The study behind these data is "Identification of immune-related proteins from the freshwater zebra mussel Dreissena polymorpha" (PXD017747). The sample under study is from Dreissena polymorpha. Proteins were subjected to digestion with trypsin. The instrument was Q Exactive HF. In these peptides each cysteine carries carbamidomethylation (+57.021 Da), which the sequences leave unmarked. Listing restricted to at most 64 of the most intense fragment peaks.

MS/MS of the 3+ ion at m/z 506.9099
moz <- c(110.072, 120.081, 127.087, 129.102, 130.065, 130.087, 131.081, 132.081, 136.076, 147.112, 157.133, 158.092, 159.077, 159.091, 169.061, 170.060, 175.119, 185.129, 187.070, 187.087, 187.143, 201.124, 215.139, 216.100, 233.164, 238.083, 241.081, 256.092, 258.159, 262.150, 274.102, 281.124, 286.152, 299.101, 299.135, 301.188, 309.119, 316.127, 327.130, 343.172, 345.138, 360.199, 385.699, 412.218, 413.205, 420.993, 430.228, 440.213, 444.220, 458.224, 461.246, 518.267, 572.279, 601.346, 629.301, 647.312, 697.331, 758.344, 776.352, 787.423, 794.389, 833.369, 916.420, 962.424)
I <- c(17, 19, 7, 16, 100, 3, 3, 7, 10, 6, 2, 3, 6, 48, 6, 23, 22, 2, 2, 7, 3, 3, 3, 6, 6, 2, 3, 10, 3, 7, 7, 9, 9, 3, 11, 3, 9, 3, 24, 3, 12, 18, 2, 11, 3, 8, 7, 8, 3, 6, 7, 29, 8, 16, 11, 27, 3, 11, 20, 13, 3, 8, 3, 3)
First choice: EGSAIVWEEGTGQR
Match confidence: 99%
PTMs: none; Bonds covered: 11 of 13; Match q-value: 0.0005; Observed mass: 1517.708 Da; Stretches of unproven order: E1-G2, G12-Q13
What each peak is:
* 175.119 = y1
* 360.199 = y3
* 461.246 = y4
* 518.267 = y5
* 647.312 = y6
* 776.352 = y7
* 962.424 = y8
* 187.070 = b2
* 274.102 = b3
* 345.138 = b4
* 458.224 = b5
* 158.092 = y1-NH3
* 286.152 = y2-NH3
* 343.172 = y3-NH3
* 444.220 = y4-NH3
* 629.301 = y6-H2O
* 758.344 = y7-H2O
* 169.061 = b2-H2O
* 256.092 = b3-H2O
* 327.130 = b4-H2O
* 440.213 = b5-H2O
* 159.077 = a2
* 430.228 = a5
* 157.133 = internal AI-CO
* 185.129 = internal AI
* 316.127 = internal WE
* 159.091 = imm(W)